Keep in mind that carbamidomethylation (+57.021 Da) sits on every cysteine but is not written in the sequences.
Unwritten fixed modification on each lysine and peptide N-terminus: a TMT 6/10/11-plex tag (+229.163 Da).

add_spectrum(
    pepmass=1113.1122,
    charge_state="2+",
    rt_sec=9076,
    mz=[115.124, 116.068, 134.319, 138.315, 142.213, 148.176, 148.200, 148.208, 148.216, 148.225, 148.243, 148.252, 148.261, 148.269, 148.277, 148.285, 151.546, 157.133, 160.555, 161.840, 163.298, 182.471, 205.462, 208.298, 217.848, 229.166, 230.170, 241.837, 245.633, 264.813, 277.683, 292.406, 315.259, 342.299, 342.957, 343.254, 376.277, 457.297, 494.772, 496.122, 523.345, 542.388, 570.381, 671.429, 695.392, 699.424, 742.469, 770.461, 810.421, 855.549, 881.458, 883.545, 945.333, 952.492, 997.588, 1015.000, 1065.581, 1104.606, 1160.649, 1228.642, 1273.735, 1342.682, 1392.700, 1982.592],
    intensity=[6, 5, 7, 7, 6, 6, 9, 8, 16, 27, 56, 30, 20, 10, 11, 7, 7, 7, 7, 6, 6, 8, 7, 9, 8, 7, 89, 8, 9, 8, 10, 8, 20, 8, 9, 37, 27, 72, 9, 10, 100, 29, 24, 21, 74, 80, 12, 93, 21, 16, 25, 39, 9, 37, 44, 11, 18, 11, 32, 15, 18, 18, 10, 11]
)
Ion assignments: y1 376.277; y2 523.345; y4 695.392; y5 810.421; y6 881.458; y7 952.492; y8 1065.581; y9 1228.642; y10 1342.682; b1 343.254; b2 457.297; b3 570.381; b4 699.424; b5 770.461; b6 883.545; b7 997.588; b8 1160.649; b9 1273.735; a1 315.259; a3 542.388; a4 671.429; a5 742.469; a6 855.549; prec-NH3(2+) 1104.606; intact tag 230.170
Likeliest peptide: LNLEAINYLAADGDFK (prob. 0.99)
Elemental formula: C96[13C]8H163N21[15N]2O30; Calculated mass: 2224.2145 Da; Mass error: -2.1 ppm; Intensity explained: 70%; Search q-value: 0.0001; Protein's organism: Felis catus; Observed mass: 2224.210 Da; Order taken from the database: G13-D14

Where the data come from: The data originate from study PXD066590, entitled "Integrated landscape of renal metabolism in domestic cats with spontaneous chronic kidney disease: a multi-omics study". The biological source of the sample is Felis catus. Experimental condition: material: kidney medulla. The protease here was trypsin. MS used: Orbitrap Fusion Lumos.